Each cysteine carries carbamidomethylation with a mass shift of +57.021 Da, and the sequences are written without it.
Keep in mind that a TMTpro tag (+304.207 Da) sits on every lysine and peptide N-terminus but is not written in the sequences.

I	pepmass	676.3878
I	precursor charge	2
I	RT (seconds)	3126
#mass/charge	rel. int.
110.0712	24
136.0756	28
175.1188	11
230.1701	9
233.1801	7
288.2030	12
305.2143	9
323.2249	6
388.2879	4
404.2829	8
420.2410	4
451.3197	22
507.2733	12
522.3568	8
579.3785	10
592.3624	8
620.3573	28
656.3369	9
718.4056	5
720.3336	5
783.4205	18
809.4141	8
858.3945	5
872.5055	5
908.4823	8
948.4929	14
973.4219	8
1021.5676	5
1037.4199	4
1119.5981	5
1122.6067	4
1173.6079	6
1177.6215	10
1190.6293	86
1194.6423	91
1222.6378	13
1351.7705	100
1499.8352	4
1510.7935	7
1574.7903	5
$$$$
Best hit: VSSACVLVGR
How sure: fairly confident
Formula: C51[13C]7H103N15[15N]2O17S; Calculated mass: 1350.7614 Da; Precursor mass error: -0.3 ppm; Share of listed intensity explained: 26%; Backbone bonds with an ion: 5 of 9; Neutral mass: 1350.761 Da; Order not shown by the fragments: S2-C5, V8-G9
Peak labels: [(175.1188, "y1"), (305.2143, "whole tag"), (404.2829, "b1"), (809.4141, "b5"), (908.4823, "b6"), (948.4929, "y9"), (1021.5676, "b7"), (1351.7705, "p")]

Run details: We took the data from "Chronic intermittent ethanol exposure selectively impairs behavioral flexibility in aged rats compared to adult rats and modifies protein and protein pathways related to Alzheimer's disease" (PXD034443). In terms of species, the sample is from Rattus norvegicus. Sample conditions: material: hippocampus; time: aged (70 weeks old at start); tmt mix: ethanol gavage and water gavage rats; fraction: 8. The digest was prepared with trypsin. The measurements were made on Q Exactive HF.